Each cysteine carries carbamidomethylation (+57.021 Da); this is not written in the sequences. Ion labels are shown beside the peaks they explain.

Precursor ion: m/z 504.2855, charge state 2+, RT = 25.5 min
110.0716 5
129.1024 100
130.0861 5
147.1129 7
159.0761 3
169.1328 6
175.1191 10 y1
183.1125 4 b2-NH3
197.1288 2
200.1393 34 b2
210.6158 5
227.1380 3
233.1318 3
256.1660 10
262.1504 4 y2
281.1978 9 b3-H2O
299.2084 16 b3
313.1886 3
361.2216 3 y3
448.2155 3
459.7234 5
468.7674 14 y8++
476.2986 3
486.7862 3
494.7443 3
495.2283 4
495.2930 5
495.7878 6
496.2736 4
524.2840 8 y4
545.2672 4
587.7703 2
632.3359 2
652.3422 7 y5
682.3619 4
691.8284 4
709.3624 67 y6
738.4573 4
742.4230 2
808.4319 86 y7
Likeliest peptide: AKVGQYVSR
Probability correct: 0.99
PTMs: none | Molecular formula: C44H74N14O13 | Theoretical neutral mass: 1006.5560 Da | Bonds covered: 8 of 8 | Organism: Homo sapiens

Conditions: In terms of species, the sample is from Homo sapiens. Experimental condition: material: cultured breast cancer cells; fraction: 01. The digest was prepared with trypsin. Dissociation method: HCD.